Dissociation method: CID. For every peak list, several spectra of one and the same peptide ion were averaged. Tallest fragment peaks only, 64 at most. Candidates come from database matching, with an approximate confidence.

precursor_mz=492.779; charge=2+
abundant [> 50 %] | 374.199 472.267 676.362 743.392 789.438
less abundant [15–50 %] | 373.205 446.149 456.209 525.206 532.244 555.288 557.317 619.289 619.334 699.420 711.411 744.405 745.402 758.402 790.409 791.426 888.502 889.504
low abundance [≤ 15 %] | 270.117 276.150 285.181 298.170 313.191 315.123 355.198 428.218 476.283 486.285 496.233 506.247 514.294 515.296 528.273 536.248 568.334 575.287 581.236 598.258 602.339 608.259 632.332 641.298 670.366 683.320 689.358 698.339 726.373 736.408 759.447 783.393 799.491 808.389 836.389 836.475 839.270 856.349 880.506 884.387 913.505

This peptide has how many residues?
It contains 9 residues.

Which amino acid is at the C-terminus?
Lysine, symbol K.

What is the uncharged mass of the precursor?
983.543 Da; that is (m/z − 1.00728) times 2.

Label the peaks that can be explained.
276.150 (y2 +EK), 373.205 (y3 +P), 486.285 (y4 +I), 557.317 (y5 +A), 743.392 (y6 +W), 913.505 (y8 +GI), 428.218 (b4), 355.198 (y3-H2O), 726.373 (y6-NH3), 744.405 (y6 M+1)

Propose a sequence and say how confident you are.
AGIWAIPEK, secure

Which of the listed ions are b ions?
b4.

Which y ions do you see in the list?
y2, y3, y4, y5, y6 and y8.

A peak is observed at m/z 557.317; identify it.
That's y5 at m/z 557.317, in other words the last 5 residues (AIPEK), charge 1+.